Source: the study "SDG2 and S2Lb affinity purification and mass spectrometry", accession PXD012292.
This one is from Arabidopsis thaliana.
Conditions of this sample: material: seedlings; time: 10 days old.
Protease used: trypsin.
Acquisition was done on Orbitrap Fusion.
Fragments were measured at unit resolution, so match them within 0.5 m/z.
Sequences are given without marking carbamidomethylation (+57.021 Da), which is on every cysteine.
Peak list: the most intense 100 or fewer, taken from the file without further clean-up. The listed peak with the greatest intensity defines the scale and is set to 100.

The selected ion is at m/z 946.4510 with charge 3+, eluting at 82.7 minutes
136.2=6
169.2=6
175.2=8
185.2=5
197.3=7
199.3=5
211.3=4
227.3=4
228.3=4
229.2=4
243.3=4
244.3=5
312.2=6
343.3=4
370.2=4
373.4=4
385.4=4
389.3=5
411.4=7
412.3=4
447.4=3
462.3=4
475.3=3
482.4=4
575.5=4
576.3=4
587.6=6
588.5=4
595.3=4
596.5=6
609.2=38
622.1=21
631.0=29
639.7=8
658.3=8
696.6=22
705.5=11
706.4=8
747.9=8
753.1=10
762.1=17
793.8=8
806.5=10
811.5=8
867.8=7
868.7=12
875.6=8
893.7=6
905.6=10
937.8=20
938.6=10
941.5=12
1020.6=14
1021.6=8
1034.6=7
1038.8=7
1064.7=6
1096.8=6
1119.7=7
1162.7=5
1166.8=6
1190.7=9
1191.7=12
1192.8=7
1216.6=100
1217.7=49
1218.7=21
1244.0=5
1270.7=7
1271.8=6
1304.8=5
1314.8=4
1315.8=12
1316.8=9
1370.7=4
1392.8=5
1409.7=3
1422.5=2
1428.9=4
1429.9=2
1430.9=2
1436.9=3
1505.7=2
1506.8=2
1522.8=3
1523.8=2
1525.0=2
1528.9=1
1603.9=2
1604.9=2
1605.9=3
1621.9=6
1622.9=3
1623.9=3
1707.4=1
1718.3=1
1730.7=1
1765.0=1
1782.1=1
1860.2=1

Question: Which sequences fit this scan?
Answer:
1. QHYFVCTGPTSMLVPVDVASGETWR | 0.99

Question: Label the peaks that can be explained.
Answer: 136.2 = immonium Y, 175.2 = y1, 343.3 = y2-H2O, 462.3 = y3, 576.3 = b4, 596.5 = b10 2+, 609.2 = y11 2+, 631.0 = b11-H2O 2+, 696.6 = b12-H2O 2+, 705.5 = b12 2+, 753.1 = b13-H2O 2+, 762.1 = b13 2+, 806.5 = y7, 811.5 = b14 2+, 905.6 = y8, 1020.6 = y9, 1021.6 = y9 isotope, 1119.7 = y10, 1191.7 = b10, 1192.8 = b10 isotope, 1216.6 = y11, 1217.7 = y11 isotope, 1315.8 = y12, 1316.8 = y12 isotope, 1409.7 = b12, 1428.9 = y13, 1429.9 = y13 isotope, 1505.7 = b13-NH3, 1506.8 = b13-NH3 isotope, 1522.8 = b13, 1523.8 = b13 isotope, 1621.9 = b14, 1622.9 = b14 isotope

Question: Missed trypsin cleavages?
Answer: Missed cleavages: none.

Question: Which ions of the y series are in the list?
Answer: y1, y3, y7, y8, y9, y10, y11, y12 and y13.